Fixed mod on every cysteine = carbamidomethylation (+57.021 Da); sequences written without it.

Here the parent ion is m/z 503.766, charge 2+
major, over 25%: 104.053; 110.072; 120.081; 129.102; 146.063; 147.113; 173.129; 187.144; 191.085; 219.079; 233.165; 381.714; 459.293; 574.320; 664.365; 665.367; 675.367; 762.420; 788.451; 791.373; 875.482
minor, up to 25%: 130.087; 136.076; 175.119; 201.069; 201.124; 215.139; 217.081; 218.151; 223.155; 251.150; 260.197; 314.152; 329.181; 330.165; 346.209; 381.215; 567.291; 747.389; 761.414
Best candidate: MSITDLQAK
Estimated confidence: very high
Chemical formula: C42H75N11O15S; Calculated monoisotopic mass: 1005.5165 Da; Intensity explained: 56%; Observed mass: 1005.517 Da; Residues whose order the peaks leave open: none
Peaks accounted for: 129.102 = y1-H2O, 675.367 = y6, 187.144 = int. IT-CO, 875.482 = y8, 191.085 = a2, 104.053 = immonium M, 147.113 = y1, 459.293 = y4, 788.451 = y7, 219.079 = b2, 574.320 = y5, 346.209 = y3, 201.124 = y2-NH3, 329.181 = y3-NH3, 130.087 = y1-NH3, 215.139 = int. IT, 218.151 = y2, 330.165 = int. ITD, 217.081 = int. TD, 201.069 = b2-H2O, 314.152 = b3-H2O

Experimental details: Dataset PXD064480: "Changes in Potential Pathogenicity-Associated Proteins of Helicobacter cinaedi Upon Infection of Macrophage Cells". Sample: Helicobacter cinaedi CCUG 18818 = ATCC BAA-847. The sample: strain: ATCC BAA-847. Digestion was done with trypsin. Which instrument? Q Exactive HF.